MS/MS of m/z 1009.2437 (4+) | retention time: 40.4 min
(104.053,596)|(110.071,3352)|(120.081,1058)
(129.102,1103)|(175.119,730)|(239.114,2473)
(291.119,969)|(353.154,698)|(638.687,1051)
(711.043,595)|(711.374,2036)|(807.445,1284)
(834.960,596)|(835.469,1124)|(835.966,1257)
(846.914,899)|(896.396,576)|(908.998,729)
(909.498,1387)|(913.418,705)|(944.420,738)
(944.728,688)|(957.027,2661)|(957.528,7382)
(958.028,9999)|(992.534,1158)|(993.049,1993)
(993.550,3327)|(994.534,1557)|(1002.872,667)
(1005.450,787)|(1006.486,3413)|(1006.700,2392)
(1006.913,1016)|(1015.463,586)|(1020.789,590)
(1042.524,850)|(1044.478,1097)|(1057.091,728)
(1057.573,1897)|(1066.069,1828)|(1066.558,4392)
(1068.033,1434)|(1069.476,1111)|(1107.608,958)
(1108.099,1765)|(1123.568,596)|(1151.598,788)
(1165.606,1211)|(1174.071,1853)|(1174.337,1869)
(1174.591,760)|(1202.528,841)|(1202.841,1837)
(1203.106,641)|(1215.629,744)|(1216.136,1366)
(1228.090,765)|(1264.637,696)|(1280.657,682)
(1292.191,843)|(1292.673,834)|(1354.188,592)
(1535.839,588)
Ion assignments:
104.053 → imm. M
110.071 → imm. H
120.081 → imm. F
175.119 → y1
711.043 → y19 3+
807.445 → y7
896.396 → b8-NH3
913.418 → b8
1066.069 → y19 2+
1215.629 → y22-H2O 2+
1216.136 → y22-NH3 2+
Possible sequences: {"MNGFNVLHPMGWDSFGLPAEQYAIKTGQHPSVTTFR": "low"}
Precursor neutral mass: 4032.946 Da

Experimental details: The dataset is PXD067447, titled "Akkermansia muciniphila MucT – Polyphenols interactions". The sample analysed here came from Akkermansia muciniphila ATCC BAA-835. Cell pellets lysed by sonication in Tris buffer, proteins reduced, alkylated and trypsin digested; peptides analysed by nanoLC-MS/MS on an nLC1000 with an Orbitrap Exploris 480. Sample conditions: strain: MucT (ATCC BAA-835); material: cells; medium: basal medium; treatment: vehicle control; time: 21 h. Digestion enzyme: trypsin. Instrument: Orbitrap Exploris 480, HCD.